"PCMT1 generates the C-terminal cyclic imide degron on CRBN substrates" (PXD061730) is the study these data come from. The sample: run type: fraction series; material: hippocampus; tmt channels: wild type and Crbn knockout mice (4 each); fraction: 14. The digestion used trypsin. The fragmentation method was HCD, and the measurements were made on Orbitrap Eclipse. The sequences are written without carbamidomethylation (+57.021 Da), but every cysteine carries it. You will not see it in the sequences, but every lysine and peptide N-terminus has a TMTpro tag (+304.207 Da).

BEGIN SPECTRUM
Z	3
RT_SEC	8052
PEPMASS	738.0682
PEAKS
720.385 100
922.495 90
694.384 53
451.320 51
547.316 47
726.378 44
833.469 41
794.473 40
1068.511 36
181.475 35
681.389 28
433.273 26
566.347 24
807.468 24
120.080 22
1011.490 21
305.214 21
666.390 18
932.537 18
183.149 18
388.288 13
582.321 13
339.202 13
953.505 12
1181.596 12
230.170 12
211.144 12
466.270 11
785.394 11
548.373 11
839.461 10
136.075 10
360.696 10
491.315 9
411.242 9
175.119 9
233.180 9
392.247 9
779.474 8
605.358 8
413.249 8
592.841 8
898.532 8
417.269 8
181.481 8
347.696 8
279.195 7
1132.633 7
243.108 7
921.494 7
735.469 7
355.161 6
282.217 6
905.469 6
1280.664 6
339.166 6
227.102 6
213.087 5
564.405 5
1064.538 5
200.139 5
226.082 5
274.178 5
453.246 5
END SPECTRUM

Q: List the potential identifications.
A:
1. SVNDIVVLGPEQFYATR (0.99)

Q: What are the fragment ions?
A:
175.119,y1+ +R
785.394,y6+
1011.490,y8+ +PE
1068.511,y9+ +G
1181.596,y10+ +L
1280.664,y11+ +V
392.247,b1+ +S
491.315,b2+ +V
605.358,b3+ +N
720.385,b4+ +D
833.469,b5+ +I
932.537,b6+ +V
355.161,internal PEQ
120.080,immonium F
136.075,immonium Y
305.214,tag ion
Looks chimeric with: QNFIDPLQNLCDK (3+, m/z 738.40): y1+ 451.320, b2+ 547.316, y2+ 566.347, b3+ 694.384, y3+ 726.378, b4+ 807.468, y4+ 839.461, b5+ 922.495, y5+ 953.505, b7+ 1132.633